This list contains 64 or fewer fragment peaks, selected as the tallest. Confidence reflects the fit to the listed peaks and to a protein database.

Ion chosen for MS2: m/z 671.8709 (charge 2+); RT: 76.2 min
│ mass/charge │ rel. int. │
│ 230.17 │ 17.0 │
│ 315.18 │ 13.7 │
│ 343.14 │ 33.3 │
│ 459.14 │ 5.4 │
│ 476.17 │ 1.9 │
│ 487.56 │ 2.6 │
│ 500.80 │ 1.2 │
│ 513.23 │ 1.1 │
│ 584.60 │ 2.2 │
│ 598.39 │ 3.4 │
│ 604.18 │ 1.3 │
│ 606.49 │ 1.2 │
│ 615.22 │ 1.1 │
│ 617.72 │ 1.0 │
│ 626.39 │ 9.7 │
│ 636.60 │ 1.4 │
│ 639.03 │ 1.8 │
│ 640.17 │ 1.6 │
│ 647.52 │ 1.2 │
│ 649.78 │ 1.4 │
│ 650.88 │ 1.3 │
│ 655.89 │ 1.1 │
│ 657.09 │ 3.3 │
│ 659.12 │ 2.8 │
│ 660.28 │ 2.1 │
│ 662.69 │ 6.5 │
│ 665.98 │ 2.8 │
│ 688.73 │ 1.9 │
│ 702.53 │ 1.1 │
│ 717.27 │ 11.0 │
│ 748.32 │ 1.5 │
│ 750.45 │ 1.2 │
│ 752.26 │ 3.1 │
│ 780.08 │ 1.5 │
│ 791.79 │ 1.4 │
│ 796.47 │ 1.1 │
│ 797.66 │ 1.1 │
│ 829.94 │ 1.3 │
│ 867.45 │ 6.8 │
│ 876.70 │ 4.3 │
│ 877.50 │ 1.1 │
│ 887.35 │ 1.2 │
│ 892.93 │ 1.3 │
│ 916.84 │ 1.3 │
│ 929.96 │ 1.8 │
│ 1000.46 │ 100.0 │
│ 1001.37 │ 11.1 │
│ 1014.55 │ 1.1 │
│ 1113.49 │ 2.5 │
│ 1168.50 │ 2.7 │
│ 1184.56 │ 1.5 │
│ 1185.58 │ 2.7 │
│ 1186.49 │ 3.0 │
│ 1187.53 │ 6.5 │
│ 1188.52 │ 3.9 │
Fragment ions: 717.27 (y7), 1000.46 (y10 +P[Oxidation]GL), 343.14 (b1 +[TMT6plex]-I), 626.39 (b4 +P[Oxidation]GL), 796.47 (b6 +P[Oxidation]G), 867.45 (b7 +A), 1168.50 (b10 +P[Oxidation]GM), 459.14 (y4-NH3), 315.18 (a1), 598.39 (a4), 1001.37 (y10 M+1)
What it could be:
* [TMT6plex]-IP[Oxidation]GLP[Oxidation]GAP[Oxidation]GMR (prob. 80%)
* [TMT6plex]-IP[Oxidation]GLP[Oxidation]GAPGM[Oxidation]R (prob. 10%)
Precursor neutral mass: 1341.727 Da

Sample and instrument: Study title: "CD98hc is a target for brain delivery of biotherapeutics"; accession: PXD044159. Sampled organism(s): Homo sapiens. Brain capillaries lysed in DDM buffer, sonicated, reduced/alkylated, TCA-precipitated, LysC/trypsin digested, TMT 10-plex labelled, pooled, high-pH reversed-phase fractionated into 8 fractions; LC-MS2/MS3 on Orbitrap Fusion. Proteolysis was carried out with trypsin. MS2 spectra: CID, acquired on Orbitrap Fusion. MS2 resolution: low (0.5 m/z tolerance).